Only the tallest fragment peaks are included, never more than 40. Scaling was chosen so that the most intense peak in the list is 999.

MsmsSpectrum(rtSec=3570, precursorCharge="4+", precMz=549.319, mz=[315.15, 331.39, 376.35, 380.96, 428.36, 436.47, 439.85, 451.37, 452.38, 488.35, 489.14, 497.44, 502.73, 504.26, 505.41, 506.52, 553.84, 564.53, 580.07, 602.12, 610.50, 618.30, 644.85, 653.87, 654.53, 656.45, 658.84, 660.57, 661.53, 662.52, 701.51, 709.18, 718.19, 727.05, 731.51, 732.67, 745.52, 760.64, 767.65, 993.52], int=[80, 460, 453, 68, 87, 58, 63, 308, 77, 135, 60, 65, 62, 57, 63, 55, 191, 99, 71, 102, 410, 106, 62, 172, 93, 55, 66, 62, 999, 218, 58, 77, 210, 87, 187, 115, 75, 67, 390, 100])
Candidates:
#1 (itraq8)-APEEFDLLSQVPLK(itraq8) (99%)
Formula: C87[13C]14H164N22[15N]2O29
Calculated mass: 2193.2506 Da
Bonds covered: 10 of 13
Protein: Trimethyllysine dioxygenase, mitochondrial (Tmlhe, Q91ZW6)
Position in protein: 285-298
Observed mass: 2193.247 Da
Peak annotations:
331.39  y3++
376.35  b1+
380.96  y4++
451.37  y1+
452.38  y1+ isotope
488.35  y6++
553.84  b7++
564.53  y2+
610.50  b8++
644.85  b9-H2O++
653.87  b9++
661.53  y3+
662.52  y3+ isotope
718.19  b10++
731.51  b4+
760.64  y4+
767.65  b11++
993.52  b6+

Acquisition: Species sampled: Rattus rattus. The sample: material: INS-1E insulinoma cells; strain: INS-1E. The proteins were cleaved with trypsin. MS instrument: LTQ Orbitrap Velos | fragmentation: CID. The fragment scans are low resolution (about ±0.5 m/z).